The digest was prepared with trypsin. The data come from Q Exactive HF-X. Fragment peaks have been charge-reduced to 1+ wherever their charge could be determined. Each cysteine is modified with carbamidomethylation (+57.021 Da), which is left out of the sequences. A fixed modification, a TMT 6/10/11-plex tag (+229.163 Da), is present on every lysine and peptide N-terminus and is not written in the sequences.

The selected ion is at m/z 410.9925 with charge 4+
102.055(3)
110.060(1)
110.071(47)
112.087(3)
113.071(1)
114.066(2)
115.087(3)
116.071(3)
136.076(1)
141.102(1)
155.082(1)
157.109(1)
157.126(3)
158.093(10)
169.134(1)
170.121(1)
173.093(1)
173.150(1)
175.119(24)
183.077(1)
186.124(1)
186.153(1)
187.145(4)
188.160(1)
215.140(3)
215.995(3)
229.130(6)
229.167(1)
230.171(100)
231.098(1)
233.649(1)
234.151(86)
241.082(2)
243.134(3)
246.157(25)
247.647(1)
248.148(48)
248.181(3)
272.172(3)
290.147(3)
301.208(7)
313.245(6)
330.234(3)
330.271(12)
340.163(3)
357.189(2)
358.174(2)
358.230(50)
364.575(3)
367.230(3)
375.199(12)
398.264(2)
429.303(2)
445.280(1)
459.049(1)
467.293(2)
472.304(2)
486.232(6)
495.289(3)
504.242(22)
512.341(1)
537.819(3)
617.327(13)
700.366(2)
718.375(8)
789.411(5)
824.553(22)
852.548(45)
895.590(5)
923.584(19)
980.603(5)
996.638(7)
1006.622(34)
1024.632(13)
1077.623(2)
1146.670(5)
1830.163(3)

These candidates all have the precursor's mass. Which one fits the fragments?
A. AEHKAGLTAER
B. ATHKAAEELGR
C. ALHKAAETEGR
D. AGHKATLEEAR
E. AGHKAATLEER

Option: D; peptide: AGHKATLEEAR. b and y ions matched to peaks: 4 for A, 2 for B, 2 for C, 15 for D and 10 for E.

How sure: 99%
Interpreted peaks:
102.055  immonium E
110.071  immonium H
112.087  immonium R-NH3
155.082  internal AT-H2O
157.109  y1-H2O
158.093  y1-NH3
173.093  internal AT
175.119  y1
187.145  internal TL-CO
215.140  internal TL
229.130  y2-NH3
230.171  tag ion
243.134  internal LE
246.157  y2
248.148  b3++
301.208  b1
330.234  a2
357.189  y3-H2O
358.174  y3-NH3
358.230  b2
375.199  y3
429.303  internal KA
467.293  a3
486.232  y4-H2O
495.289  b3
504.242  y4
617.327  y5
700.366  y6-H2O
718.375  y6
789.411  y7
824.553  a4
852.548  b4
895.590  a5
923.584  b5
996.638  a6
1006.622  b6-H2O
1024.632  b6
1146.670  y8